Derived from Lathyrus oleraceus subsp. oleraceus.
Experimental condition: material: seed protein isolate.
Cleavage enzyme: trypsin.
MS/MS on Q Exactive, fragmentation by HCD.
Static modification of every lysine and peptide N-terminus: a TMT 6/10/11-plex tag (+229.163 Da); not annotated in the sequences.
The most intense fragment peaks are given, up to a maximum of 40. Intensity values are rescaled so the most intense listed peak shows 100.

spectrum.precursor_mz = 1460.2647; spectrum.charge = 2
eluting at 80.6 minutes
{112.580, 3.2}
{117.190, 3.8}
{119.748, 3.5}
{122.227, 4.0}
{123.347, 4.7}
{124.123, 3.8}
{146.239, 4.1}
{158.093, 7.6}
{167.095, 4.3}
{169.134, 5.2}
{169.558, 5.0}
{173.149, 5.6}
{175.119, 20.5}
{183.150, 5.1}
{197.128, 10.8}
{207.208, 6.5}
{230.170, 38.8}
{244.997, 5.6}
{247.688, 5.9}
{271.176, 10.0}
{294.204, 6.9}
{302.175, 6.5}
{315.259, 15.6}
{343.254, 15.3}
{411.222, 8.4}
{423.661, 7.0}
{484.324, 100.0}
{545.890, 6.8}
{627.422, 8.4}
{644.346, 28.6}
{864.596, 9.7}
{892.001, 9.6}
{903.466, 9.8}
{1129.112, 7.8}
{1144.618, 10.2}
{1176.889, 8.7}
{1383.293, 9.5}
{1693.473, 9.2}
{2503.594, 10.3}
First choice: LEGDSATIQVYEETAGLTVNDPVLR
Confidence: 90%
Other contenders: none in contention
Monoisotopic mass: 2918.5076 Da
Cleavages seen: 5 of 24
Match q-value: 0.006
Source protein: V-type proton ATPase catalytic subunit A (KIW84_076861, A0A9D4VYX9)
Position in protein: 60-84
Measured neutral mass: 2918.515 Da
Stretches of unproven order: E2-D4, S5-T7, I8-D21, P22-L24
Marked peaks:
{112.580, 3.2} (n/a)
{117.190, 3.8} (n/a)
{119.748, 3.5} (n/a)
{122.227, 4.0} (n/a)
{123.347, 4.7} (n/a)
{124.123, 3.8} (n/a)
{146.239, 4.1} (n/a)
{158.093, 7.6} (y_1-17)
{167.095, 4.3} (n/a)
{169.134, 5.2} (PV-28 internal)
{169.558, 5.0} (n/a)
{173.149, 5.6} (n/a)
{175.119, 20.5} (y_1)
{183.150, 5.1} (n/a)
{197.128, 10.8} (PV internal)
{207.208, 6.5} (n/a)
{230.170, 38.8} (tag ion)
{244.997, 5.6} (n/a)
{247.688, 5.9} (n/a)
{271.176, 10.0} (y_2-17)
{294.204, 6.9} (n/a)
{302.175, 6.5} (n/a)
{315.259, 15.6} (a_1)
{343.254, 15.3} (b_1)
{411.222, 8.4} (n/a)
{423.661, 7.0} (n/a)
{484.324, 100.0} (y_4)
{545.890, 6.8} (n/a)
{627.422, 8.4} (n/a)
{644.346, 28.6} (b_4)
{864.596, 9.7} (n/a)
{892.001, 9.6} (n/a)
{903.466, 9.8} (b_7)
{1129.112, 7.8} (n/a)
{1144.618, 10.2} (n/a)
{1176.889, 8.7} (n/a)
{1383.293, 9.5} (n/a)
{1693.473, 9.2} (n/a)
{2503.594, 10.3} (n/a)